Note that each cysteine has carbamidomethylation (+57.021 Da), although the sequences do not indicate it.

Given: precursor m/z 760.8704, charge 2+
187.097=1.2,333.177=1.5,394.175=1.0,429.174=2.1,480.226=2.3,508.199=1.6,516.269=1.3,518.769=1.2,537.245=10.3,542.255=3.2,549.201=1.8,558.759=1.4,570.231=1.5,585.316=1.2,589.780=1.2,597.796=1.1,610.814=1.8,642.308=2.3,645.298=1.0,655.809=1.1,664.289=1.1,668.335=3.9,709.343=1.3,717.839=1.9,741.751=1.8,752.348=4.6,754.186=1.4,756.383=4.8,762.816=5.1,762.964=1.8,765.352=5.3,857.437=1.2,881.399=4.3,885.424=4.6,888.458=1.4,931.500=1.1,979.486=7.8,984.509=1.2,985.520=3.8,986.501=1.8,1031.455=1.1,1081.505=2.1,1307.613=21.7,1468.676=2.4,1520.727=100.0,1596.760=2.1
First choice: NADQLK[hydroxyisobutyryl]EVGM[Oxidation]ASR
P(correct): 90%
PTMs: hydroxyisobutyrylation on K6 and oxidation on M10
Chemical formula: C61H105N19O24S
Theoretical neutral mass: 1519.7301 Da
Bond coverage: 8 of 12
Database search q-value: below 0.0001
Protein match: Sodium-dependent phosphate transport protein 2C (Slc34a3, Q80SU6)
Measured neutral mass: 1519.726 Da
Fragment ions:
429.174,b4+
480.226,y4+
537.245,y5+
542.255,b5+
610.814,y10++
668.335,y11++
752.348,prec-NH3++
756.383,b6+
765.352,y7+
857.437,a7+
885.424,b7+
979.486,y8+
984.509,b8+
1520.727,prec+

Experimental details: Taxon: Mus musculus. Sample conditions: material: kidney. The digestion used trypsin. Spectra from timsTOF Pro. Peaks come from MaxQuant's processed lists, in which most multiply charged fragments are given as 1+.